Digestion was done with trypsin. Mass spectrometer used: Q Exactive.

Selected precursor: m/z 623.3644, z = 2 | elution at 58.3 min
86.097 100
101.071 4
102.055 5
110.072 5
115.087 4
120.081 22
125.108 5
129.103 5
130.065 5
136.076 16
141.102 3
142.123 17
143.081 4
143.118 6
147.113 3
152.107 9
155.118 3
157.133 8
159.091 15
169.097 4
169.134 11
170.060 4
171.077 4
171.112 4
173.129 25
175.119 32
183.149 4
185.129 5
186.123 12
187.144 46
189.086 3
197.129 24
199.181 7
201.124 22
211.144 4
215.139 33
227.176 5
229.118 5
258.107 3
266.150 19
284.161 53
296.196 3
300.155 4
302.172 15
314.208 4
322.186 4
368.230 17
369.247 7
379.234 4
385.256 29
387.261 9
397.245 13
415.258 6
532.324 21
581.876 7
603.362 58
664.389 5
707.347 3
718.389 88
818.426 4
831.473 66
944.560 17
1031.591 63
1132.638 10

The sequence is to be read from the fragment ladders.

The precursor at m/z 623.3644, charge 2+, has a neutral mass of 1244.714 Da.

y ions: C-terminus first, starting mass water plus a proton (19.018):
y1 175.119: +156.101 = R
y3 385.256: +210.137 = maybe L/I + P; order not shown
y4 532.324: +147.068 = F
y5 603.362: +71.038 = A
y6 718.389: +115.027 = D
y7 831.473: +113.084 = L/I
y8 944.560: +113.087 = L/I
y9 1031.591: +87.031 = S
y10 1132.638: +101.047 = T
The last y ion falls 113.08 short of MH+, which corresponds to L/I

Here is the b series, read from the N-terminus and starting from a proton (1.007):
b2 215.139: +214.132 = maybe L/I + T; order not shown
b3 302.172: +87.033 = S
b4 415.258: +113.086 = L/I

These steps get as far as LTSLLDAF[210.137]R, leaving the gaps open. L stands for leucine or isoleucine, which have the same mass.

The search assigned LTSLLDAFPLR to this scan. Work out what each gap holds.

PL accounts for the 210.137 gap (calc. 210.137).
The peptide's calculated mass is 1244.713 Da.

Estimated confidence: confident, 99%
Ions assigned: immonium L/I at 86.097, y6 at 718.389, y7 at 831.473, y9 at 1031.591, y5 at 603.362, b3-H2O at 284.161, a2 at 187.144, b2 at 215.139, y1 at 175.119, y3 at 385.256, int(SL-CO) at 173.129, b2-H2O at 197.129, immonium F at 120.081, int(SL) at 201.124, y4 at 532.324, y3-NH3 at 368.230, y8 at 944.560, b3 at 302.172, b4-H2O at 397.245, y10 at 1132.638, a4 at 387.261, int(LL-CO) at 199.181, b4 at 415.258, int(LD) at 229.118, int(LL) at 227.176, int(PL) at 211.144, int(LDA) at 300.155, int(PL-CO) at 183.149, int(TS-H2O) at 171.077, int(SLL) at 314.208, int(SLL-H2O) at 296.196, int(TS) at 189.086